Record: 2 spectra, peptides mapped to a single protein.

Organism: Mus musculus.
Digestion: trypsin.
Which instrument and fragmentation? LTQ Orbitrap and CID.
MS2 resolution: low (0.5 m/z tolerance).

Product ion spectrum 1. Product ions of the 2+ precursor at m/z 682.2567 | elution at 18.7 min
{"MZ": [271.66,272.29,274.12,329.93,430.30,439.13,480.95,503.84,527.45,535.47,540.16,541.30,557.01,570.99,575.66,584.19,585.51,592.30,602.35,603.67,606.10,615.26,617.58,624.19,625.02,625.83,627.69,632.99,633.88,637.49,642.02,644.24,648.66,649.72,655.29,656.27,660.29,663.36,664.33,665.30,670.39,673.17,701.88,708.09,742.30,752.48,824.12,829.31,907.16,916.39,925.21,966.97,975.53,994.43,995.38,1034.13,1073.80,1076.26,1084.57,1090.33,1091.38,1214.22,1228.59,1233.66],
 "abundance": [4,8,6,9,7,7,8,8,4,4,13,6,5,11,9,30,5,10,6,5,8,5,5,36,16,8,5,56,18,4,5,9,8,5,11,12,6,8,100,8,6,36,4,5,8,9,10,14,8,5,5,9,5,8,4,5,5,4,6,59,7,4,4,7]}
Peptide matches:
- LC(+57.02)SSSSSDTS(+79.97)PR (fairly high)
Assigned peaks: 1090.33 (y(10)); 632.99 (prec-H3PO4(2+)); 673.17 (prec-H2O(2+)); 829.31 (y(7)); 540.16 (y(4)); 655.29 (y(5)); 824.12 (b(8)); 644.24 (y(6)-H3PO4); 742.30 (y(6)); 272.29 (y(2)); 994.43 (b(10)-H3PO4); 439.13 (y(3)); 430.30 (b(4)-H2O); 541.30 (y(4) isotope); 274.12 (b(2)); 925.21 (b(9)); 916.39 (y(8)); 995.38 (b(10)-H3PO4 isotope)

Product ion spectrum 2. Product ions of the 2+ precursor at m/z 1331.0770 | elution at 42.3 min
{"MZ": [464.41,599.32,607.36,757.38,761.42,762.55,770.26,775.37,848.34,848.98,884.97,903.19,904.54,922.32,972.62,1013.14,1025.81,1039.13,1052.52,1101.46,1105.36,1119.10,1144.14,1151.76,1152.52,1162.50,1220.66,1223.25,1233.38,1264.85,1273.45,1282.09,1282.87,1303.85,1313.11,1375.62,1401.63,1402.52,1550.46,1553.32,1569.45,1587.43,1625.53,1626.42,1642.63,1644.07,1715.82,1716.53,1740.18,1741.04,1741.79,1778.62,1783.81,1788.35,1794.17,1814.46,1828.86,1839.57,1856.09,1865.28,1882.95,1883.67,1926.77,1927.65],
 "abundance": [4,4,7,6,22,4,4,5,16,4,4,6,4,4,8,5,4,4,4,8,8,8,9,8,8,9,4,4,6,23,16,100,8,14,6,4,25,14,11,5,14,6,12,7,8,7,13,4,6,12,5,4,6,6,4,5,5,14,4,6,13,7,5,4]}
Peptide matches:
- DTAATFQSVDGS(+79.97)PQAEQSPLESTSK (high)
Assigned peaks: 1282.09 (prec-H3PO4(2+)); 1401.63 (y(13)); 761.42 (y(7)); 1273.45 (y(24)(2+)); 848.34 (y(8)); 1839.57 (y(17)); 1402.52 (y(13) isotope); 1715.82 (b(17)-H3PO4); 1625.53 (y(15)); 1550.46 (y(14)-H2O); 1162.50 (b(12)-H3PO4); 1105.36 (y(10)); 1642.63 (y(16)-H3PO4); 1101.46 (y(20)(2+)); 1626.42 (y(15) isotope); 1883.67 (b(18)-NH3); 607.36 (b(6)); 1587.43 (b(16)-H3PO4); 1926.77 (y(18)); 1828.86 (y(18)-H3PO4); 762.55 (y(7) isotope); 1052.52 (y(20)-H3PO4(2+)); 1223.25 (y(23)(2+)); 1927.65 (y(18) isotope)

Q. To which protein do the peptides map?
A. Zinc finger C3HC-type protein 1 (Zc3hc1, Q80YV2).

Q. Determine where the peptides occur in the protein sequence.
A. DTAATFQSVDGSPQAEQSPLESTSK (51-75), LCSSSSSDTSPR (404-415).

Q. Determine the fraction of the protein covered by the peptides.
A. 37 of 501 residues; coverage 7%.